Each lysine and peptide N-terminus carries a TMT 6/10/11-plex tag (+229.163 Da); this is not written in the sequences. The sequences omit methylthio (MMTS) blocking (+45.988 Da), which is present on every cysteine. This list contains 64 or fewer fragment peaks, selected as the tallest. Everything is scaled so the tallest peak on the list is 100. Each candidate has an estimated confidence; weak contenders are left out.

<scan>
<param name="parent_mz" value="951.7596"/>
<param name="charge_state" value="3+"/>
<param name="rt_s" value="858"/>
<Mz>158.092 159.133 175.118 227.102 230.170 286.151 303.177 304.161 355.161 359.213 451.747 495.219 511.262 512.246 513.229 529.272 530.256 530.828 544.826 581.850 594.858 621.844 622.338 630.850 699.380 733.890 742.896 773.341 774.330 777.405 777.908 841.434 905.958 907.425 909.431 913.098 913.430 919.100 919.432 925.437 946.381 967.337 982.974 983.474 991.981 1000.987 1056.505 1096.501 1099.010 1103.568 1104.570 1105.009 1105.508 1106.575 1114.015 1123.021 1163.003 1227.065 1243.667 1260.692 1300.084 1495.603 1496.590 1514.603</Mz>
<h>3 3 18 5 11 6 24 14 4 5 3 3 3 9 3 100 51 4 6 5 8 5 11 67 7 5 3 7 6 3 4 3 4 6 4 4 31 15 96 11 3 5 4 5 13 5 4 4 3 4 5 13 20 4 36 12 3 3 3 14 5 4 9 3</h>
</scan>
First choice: ESRKEGDHS(+79.97)SQEGDEDPEQR (60%) / ESRKEGDHSS(+79.97)QEGDEDPEQR (40%)
These differ only in where the modification sits.
From protein: Histidine-rich calcium-binding protein (Hrc, Q9WVE4)
Position in protein: 519-538
Protein's organism: Mus musculus
Measured neutral mass: 2852.257 Da
Peaks accounted for for the first candidate: 175.118 = y1, 303.177 = y2, 529.272 = y4, 773.341 = y6, 359.213 = b1, 544.826 = b5²⁺, 1260.692 = b7, 630.850 = b7²⁺, 699.380 = b8²⁺, 1163.003 = b16²⁺, 158.092 = y1-NH3, 286.151 = y2-NH3, 511.262 = y4-H2O, 512.246 = y4-NH3, 1495.603 = y13-H3PO4, 1243.667 = b7-NH3, 621.844 = b7-H2O²⁺, 622.338 = b7-NH3²⁺, 733.890 = b9-H3PO4²⁺, 777.405 = b10-H3PO4²⁺, 841.434 = b11-H3PO4²⁺, 905.958 = b12-H3PO4²⁺, 991.981 = b14-H3PO4²⁺, 1056.505 = b15-H3PO4²⁺, 1114.015 = b16-H3PO4²⁺, 1227.065 = b18-H3PO4²⁺, 919.100 = p-H3PO4³⁺, 227.102 = int. PE, 355.161 = int. PEQ, 230.170 = cleaved tag, 777.908 = b10-H3PO4²⁺ 13C

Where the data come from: The sample is from Mus musculus. Recorded for this sample: strain: C57BL/6J; material: quadriceps muscle; extract: TiO2 phosphopeptide enrichment (acetyl-lysine flow-through); sex: female; mixed groups: young, aged, aged + Corylin, pooled reference. The digesting enzyme was trypsin. Tandem mass spectra were obtained on Orbitrap Fusion Lumos.